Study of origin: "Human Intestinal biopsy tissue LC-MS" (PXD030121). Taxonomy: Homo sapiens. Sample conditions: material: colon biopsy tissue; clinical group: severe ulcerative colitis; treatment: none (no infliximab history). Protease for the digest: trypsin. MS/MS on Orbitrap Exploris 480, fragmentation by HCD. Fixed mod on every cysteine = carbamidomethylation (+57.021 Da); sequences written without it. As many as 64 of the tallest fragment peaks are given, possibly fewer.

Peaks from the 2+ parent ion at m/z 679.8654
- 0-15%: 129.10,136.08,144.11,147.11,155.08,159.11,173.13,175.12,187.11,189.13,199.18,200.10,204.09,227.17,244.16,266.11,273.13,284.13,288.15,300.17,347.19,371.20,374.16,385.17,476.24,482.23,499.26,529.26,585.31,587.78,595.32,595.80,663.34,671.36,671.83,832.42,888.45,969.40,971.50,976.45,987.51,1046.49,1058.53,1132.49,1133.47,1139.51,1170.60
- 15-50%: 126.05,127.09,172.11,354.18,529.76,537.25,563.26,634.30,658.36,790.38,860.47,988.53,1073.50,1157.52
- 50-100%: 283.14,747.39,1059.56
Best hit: K[+43.0058]QAQILASEAEK [strong]
Elemental formula: C57H99N17O21
Calculated monoisotopic mass: 1357.7201 Da
Precursor mass error: -2.9 ppm
Matched intensity: 52%
Cleavages seen: 9 of 11
Source protein: Stomatin-like protein 2, mitochondrial (STOML2, Q9UJZ1)
Location: 222-233
Organism: Homo sapiens
Order taken from the database: K1-Q2, A10-E11
Matched peaks:
* 147.11 = y1
* 347.19 = y3
* 476.24 = y4
* 563.26 = y5
* 634.30 = y6
* 747.39 = y7
* 860.47 = y8
* 988.53 = y9
* 1059.56 = y10
* 300.17 = b2
* 371.20 = b3
* 499.26 = b4
* 129.10 = y1-H2O
* 971.50 = y9-NH3
* 1170.60 = y11-NH3
* 585.31 = y11-H2O^2
* 283.14 = b2-NH3
* 354.18 = b3-NH3
* 482.23 = b4-NH3
* 595.32 = b5-NH3
* 144.11 = a1
* 671.36 = p-NH3^2
* 172.11 = QA-CO internal
* 199.18 = IL-CO internal
* 200.10 = QA internal
* 227.17 = IL internal